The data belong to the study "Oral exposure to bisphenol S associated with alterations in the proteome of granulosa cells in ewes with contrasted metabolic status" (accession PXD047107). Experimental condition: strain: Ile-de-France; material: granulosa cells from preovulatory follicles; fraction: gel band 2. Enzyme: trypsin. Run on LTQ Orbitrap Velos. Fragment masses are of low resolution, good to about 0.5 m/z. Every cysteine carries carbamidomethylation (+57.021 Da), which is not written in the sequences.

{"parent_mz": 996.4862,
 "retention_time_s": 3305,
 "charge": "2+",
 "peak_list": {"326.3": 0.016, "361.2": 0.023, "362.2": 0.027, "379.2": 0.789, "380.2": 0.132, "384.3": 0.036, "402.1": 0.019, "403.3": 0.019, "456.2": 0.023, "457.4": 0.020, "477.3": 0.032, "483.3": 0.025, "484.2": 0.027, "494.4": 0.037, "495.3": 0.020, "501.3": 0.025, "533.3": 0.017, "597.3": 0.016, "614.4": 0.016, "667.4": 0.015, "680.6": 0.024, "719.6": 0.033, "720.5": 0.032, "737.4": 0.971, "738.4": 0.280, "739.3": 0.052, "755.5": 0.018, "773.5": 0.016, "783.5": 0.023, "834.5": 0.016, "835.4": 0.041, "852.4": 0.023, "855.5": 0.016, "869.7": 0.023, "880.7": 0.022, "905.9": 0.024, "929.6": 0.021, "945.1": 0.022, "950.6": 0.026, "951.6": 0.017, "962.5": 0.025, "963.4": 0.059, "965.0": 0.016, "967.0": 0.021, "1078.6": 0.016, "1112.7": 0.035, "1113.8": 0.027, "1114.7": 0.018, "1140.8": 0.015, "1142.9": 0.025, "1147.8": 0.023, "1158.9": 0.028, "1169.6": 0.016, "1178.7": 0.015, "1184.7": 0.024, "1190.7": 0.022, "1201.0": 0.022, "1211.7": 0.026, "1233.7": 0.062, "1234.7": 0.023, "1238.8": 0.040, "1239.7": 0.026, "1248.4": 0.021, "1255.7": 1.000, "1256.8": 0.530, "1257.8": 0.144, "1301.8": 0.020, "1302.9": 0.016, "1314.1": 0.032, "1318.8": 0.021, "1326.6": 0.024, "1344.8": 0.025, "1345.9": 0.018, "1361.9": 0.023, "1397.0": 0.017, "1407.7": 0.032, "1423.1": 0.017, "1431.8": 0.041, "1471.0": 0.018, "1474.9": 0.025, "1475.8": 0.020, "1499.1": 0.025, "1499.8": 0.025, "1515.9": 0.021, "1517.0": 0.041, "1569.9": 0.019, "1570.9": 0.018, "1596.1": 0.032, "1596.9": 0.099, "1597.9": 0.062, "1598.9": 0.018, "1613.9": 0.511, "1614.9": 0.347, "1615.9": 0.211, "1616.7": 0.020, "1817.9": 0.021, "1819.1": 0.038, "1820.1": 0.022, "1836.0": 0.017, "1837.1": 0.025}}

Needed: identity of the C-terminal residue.
Arginine, written R.

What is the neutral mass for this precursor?
Result 1990.958 Da; calc: (m/z − 1.00728) × 2.

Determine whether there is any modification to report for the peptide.
No modification to report.

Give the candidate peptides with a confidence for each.
GGWTVIQNRQDGSVDFGR
Certainty: 0.99

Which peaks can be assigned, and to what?
m/z 361.2: y3-H2O
m/z 362.2: y3-NH3
m/z 379.2: y3
m/z 380.2: y3 isotope
m/z 384.3: b4-H2O
m/z 477.3: y4-NH3
m/z 483.3: b5-H2O
m/z 494.4: y4
m/z 501.3: b5
m/z 680.6: y6
m/z 719.6: y7-H2O
m/z 737.4: y7
m/z 738.4: y7 isotope
m/z 835.4: y8-NH3
m/z 852.4: y8
m/z 962.5: y9-H2O
m/z 1112.7: a10
m/z 1233.7: y11-NH3
m/z 1234.7: y11-NH3 isotope
m/z 1238.8: b11-NH3
m/z 1239.7: b11-NH3 isotope
m/z 1255.7: b11
m/z 1256.8: b11 isotope
m/z 1474.9: y13-NH3
m/z 1475.8: y13-NH3 isotope
m/z 1596.9: b15-NH3
m/z 1597.9: b15-NH3 isotope
m/z 1613.9: b15
m/z 1614.9: b15 isotope
m/z 1817.9: b17

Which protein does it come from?
Fibrinogen beta chain (JEQ12_007054, A0A836CUX2), residues 280 to 297 (other genes whose proteins hold it: 1).

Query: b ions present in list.
b5, b11, b15 and b17.

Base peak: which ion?
The ion observed at m/z 1255.7 is b11. It represents the first 11 residues (GGWTVIQNRQD), charge 1+.

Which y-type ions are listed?
y3, y4, y6, y7 and y8.